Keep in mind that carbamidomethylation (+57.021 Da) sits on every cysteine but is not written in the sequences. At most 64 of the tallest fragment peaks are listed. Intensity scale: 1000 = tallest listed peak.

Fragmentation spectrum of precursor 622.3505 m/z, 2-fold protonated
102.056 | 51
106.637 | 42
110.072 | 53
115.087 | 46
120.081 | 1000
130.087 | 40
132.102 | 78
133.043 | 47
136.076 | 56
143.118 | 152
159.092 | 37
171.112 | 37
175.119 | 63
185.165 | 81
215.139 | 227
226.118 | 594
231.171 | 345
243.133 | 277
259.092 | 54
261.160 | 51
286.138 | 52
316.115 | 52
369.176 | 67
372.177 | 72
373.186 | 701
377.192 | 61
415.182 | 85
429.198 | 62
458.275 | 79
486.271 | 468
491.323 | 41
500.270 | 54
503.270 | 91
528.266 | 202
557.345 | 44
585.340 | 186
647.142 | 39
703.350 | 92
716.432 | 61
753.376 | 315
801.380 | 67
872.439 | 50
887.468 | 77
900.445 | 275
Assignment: IEEGVPQFLVL
Estimated confidence: confident, 99%
Monoisotopic mass: 1242.6860 Da; From protein: Collagen alpha-3(VI) chain (COL6A3, P12111); Stretches of unproven order: I1-E2, P6-Q7
Marked peaks: 132.102 -> y(1), 231.171 -> y(2), 491.323 -> y(4), 716.432 -> y(6), 243.133 -> b(2), 372.177 -> b(3), 429.198 -> b(4), 528.266 -> b(5), 753.376 -> b(7), 900.445 -> b(8), 215.139 -> a(2), 500.270 -> a(5), 226.118 -> int. PQ, 259.092 -> int. EE, 261.160 -> int. FL, 286.138 -> int. EGV, 316.115 -> int. EEG, 373.186 -> int. PQF, 415.182 -> int. EEGV, 486.271 -> int. PQFL, 585.340 -> int. PQFLV, 102.056 -> immonium E, 120.081 -> immonium F

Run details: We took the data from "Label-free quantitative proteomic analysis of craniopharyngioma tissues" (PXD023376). The sample derives from Homo sapiens. The proteins underwent trypsin digestion. Mass spectrometer Q Exactive Plus, fragmentation HCD.